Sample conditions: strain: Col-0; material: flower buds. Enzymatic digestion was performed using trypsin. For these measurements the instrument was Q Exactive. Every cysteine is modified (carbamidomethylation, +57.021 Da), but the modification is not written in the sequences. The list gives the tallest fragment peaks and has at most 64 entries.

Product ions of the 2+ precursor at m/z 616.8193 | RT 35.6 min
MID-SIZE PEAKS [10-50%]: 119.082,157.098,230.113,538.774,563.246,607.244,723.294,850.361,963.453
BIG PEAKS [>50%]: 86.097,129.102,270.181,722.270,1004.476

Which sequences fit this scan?
GVLIKDEGNCK - 0.99

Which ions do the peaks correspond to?
- 129.102: a2
- 270.181: b3
- 86.097: imm. L/I
- 722.270: y6
- 850.361: y7
- 607.244: y5
- 963.453: y8
- 538.774: y9++
- 157.098: b2

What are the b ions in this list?
b2 and b3.

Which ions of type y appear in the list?
y5, y6, y7, y8 and y9.

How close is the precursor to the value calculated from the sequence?
The calculated m/z comes out at 616.8188, for an error of +0.8 ppm.

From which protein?
Putative cadmium/zinc-transporting ATPase HMA4 (HMA4, O64474), residues 932 to 942 (other genes whose proteins hold it: 3).